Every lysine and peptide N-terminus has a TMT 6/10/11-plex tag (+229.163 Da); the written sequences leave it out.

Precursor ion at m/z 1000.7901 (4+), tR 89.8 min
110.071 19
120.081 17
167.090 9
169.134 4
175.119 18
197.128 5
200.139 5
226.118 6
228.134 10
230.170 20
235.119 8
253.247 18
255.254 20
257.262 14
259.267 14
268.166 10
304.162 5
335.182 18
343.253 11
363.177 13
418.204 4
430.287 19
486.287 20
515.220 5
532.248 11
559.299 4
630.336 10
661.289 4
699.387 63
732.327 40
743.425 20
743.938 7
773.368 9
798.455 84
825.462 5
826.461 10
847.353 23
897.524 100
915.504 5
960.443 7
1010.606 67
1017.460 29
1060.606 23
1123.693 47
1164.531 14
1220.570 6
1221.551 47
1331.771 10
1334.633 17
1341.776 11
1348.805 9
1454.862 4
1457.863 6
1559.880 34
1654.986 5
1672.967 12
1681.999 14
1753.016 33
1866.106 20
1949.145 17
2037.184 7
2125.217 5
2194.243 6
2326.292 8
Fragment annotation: [(175.119, "y(1)"), (304.162, "y(2)"), (418.204, "y(3)"), (532.248, "y(4)"), (661.289, "y(5)"), (732.327, "y(6)"), (847.353, "y(7)"), (960.443, "y(8)"), (1017.460, "y(9)"), (1164.531, "y(10)"), (1221.551, "y(11)"), (1334.633, "y(12)"), (343.253, "b(1)"), (430.287, "b(2)"), (699.387, "b(5)"), (798.455, "b(6)"), (897.524, "b(7)"), (1010.606, "b(8)"), (1123.693, "b(9)"), (1348.805, "b(12)"), (1681.999, "b(15)"), (1753.016, "b(16)"), (1866.106, "b(17)"), (2125.217, "b(20)"), (2326.292, "b(22)"), (515.220, "y(4)-NH3"), (1949.145, "b(18)-H2O"), (2194.243, "b(21)-H2O"), (169.134, "internal PV-CO"), (197.128, "internal PV"), (200.139, "internal NL-CO"), (226.118, "internal PAG"), (228.134, "internal NL"), (235.119, "internal HP"), (268.166, "internal PVA"), (363.177, "internal PAGH"), (559.299, "internal PAGHPV"), (110.071, "Imm-H"), (120.081, "Imm-F"), (230.170, "tag ion")]
Candidate: LSPGDVVIIPAGHPVAITASSNLNLLGFGIN(deam)AENNER, probability 0.99
Modified residues: deamidation on N31
Chemical formula: C174[13C]4H288N47[15N]O56
Calculated mass: 3999.1268 Da
Share of listed intensity explained: 74%
Backbone bonds with an ion: 25 of 36
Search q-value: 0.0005
Protein: Convicilin (cvc, Q9M3X6)
Species: Pisum sativum

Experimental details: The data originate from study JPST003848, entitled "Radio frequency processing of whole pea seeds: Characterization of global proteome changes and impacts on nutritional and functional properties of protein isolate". Organism(s): Lathyrus oleraceus subsp. oleraceus. Experimental condition: material: seed protein isolate. The proteins were cleaved with trypsin. Instrument used: Q Exactive.